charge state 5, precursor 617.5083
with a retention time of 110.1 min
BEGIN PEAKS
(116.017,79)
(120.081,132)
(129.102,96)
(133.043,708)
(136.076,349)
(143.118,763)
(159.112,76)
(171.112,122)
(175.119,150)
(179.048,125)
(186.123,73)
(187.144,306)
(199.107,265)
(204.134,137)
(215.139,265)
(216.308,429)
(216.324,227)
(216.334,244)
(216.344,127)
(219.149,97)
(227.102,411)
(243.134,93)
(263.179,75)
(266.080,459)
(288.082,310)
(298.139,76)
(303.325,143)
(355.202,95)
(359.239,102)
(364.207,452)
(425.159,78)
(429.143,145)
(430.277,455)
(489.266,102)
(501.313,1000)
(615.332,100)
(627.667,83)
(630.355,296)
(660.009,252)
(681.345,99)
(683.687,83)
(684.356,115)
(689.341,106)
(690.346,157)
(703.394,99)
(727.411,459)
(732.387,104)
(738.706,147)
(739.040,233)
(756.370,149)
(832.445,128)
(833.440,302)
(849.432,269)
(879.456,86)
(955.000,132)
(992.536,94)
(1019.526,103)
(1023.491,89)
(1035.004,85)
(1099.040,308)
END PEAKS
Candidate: GISDLTDKKEILEEHSLC[+57.0215]AGC[+57.0215]PEAAALR
Posterior probability: 0.90
Modifications: carbamidomethylation on C18 and carbamidomethylation on C21
Elemental formula: C129H215N37O46S2
Calculated monoisotopic mass: 3082.5063 Da
Matched intensity: 42%
Neutral mass: 3082.505 Da
Order taken from the database: G1-I2, S3-L17, A19-G20, A26-L27
Interpreted peaks:
BEGIN PEAKS
(116.017,79) (n/a)
(120.081,132) (n/a)
(129.102,96) (n/a)
(133.043,708) (immonium C(cam))
(136.076,349) (n/a)
(143.118,763) (a_2)
(159.112,76) (n/a)
(171.112,122) (b_2)
(175.119,150) (y_1)
(179.048,125) (n/a)
(186.123,73) (n/a)
(187.144,306) (n/a)
(199.107,265) (n/a)
(204.134,137) (n/a)
(215.139,265) (n/a)
(216.308,429) (n/a)
(216.324,227) (n/a)
(216.334,244) (n/a)
(216.344,127) (n/a)
(219.149,97) (n/a)
(227.102,411) (n/a)
(243.134,93) (n/a)
(263.179,75) (n/a)
(266.080,459) (n/a)
(288.082,310) (n/a)
(298.139,76) (int(PEA))
(303.325,143) (n/a)
(355.202,95) (y_7-H2O++)
(359.239,102) (y_3)
(364.207,452) (y_7++)
(425.159,78) (n/a)
(429.143,145) (n/a)
(430.277,455) (y_4)
(489.266,102) (n/a)
(501.313,1000) (y_5)
(615.332,100) (n/a)
(627.667,83) (n/a)
(630.355,296) (y_6)
(660.009,252) (n/a)
(681.345,99) (n/a)
(683.687,83) (n/a)
(684.356,115) (n/a)
(689.341,106) (n/a)
(690.346,157) (b_18+++)
(703.394,99) (n/a)
(727.411,459) (y_7)
(732.387,104) (n/a)
(738.706,147) (n/a)
(739.040,233) (n/a)
(756.370,149) (n/a)
(832.445,128) (n/a)
(833.440,302) (n/a)
(849.432,269) (n/a)
(879.456,86) (n/a)
(955.000,132) (b_17++)
(992.536,94) (n/a)
(1019.526,103) (n/a)
(1023.491,89) (n/a)
(1035.004,85) (b_18++)
(1099.040,308) (b_20++)
END PEAKS

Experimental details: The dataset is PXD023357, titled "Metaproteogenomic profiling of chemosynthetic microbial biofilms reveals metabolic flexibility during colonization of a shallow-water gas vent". Conditions of this sample: organism: microbial mat metagenome (Epsilon- and Gammaproteobacteria); material: filamentous microbial biofilm; setting: shallow-water marine gas vent, about 3 m depth; extract: total protein, Laemmli buffer and urea, in-gel trypsin digest; method: label-free nanoLC-MS/MS, C18, Q Exactive HF, data-dependent acquisition. Proteolysis was carried out with trypsin.